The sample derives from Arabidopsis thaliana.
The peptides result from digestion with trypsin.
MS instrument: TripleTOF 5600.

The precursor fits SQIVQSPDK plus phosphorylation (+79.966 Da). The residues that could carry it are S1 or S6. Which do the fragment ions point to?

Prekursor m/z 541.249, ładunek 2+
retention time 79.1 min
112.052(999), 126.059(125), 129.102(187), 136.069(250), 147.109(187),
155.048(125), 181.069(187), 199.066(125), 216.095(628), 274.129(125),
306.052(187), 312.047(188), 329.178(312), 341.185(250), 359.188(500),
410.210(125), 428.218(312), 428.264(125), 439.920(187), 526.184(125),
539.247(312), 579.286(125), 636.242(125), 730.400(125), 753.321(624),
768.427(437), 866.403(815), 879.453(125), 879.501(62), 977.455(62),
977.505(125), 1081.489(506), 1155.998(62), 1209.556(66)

Looking at b2 at 216.095, y6 at 753.321 and y7 at 866.403, the match is with S6, not with S1. So it is S6: SQIVQS[+79.9663]PDK.

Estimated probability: 99%
Explained peaks: 129.102 (y1-H2O) | 147.109 (y1) | 199.066 (b2-NH3) | 216.095 (b2) | 329.178 (b3) | 359.188 (y3) | 526.184 (y4) | 636.242 (y5-H2O) | 753.321 (y6) | 768.427 (y7-H3PO4) | 866.403 (y7)